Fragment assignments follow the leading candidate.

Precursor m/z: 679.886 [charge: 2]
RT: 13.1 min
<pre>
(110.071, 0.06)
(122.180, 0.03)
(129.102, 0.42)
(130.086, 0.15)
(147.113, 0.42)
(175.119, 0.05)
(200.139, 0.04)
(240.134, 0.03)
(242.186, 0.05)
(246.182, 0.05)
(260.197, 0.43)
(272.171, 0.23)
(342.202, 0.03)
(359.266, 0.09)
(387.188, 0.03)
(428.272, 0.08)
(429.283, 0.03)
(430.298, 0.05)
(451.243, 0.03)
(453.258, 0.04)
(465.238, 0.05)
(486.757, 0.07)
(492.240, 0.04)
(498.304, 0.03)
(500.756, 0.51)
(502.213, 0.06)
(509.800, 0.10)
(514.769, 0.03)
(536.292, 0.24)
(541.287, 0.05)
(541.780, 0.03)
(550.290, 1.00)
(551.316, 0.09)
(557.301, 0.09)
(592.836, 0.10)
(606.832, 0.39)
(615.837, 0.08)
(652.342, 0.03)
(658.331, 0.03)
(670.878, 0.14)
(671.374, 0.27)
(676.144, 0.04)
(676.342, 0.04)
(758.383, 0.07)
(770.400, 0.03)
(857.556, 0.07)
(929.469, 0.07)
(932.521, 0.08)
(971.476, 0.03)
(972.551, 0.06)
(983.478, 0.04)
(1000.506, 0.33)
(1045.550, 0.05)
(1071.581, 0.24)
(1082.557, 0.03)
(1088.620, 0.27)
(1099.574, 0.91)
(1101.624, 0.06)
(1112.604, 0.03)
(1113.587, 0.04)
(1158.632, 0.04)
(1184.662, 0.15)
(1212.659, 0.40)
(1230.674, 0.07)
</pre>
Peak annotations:
- y1, 147.113
- y2, 260.197
- y3, 359.266
- y4, 430.298
- y8, 857.556
- y8++, 429.283
- y10, 1101.624
- y10++, 551.316
- y11, 1230.674
- y11++, 615.837
- b3, 387.188
- b4, 502.213
- b8, 929.469
- b8++, 465.238
- b9, 1000.506
- b9++, 500.756
- b10, 1099.574
- b10++, 550.290
- b11, 1212.659
- b11++, 606.832
- y1-H2O, 129.102
- y1-NH3, 130.086
- y2-H2O, 242.186
- b2-H2O, 240.134
- b9-NH3, 983.478
- b9-NH3++, 492.240
- b10-NH3, 1082.557
- b10-H2O++, 541.287
- b10-NH3++, 541.780
- a10, 1071.581
- a11, 1184.662
- prec-H2O++, 670.878
- prec-NH3++, 671.374
Peptide call: KEEDRASLAVIK (0.99)
Calculated monoisotopic mass: 1357.7565 Da
Matched intensity: 76%
Protein: General substrate transporter (Amuc_0419, B2UNE5)
Taxon: Akkermansia muciniphila
Neutral mass: 1357.757 Da

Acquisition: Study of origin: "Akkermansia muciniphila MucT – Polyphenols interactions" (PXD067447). Sample organism: Akkermansia muciniphila ATCC BAA-835. Sample conditions: strain: MucT (ATCC BAA-835); material: cells; medium: basal medium; treatment: vehicle control; time: 12 h. Proteolysis was carried out with trypsin. Fragment spectra were generated by HCD and measured on Orbitrap Exploris 480.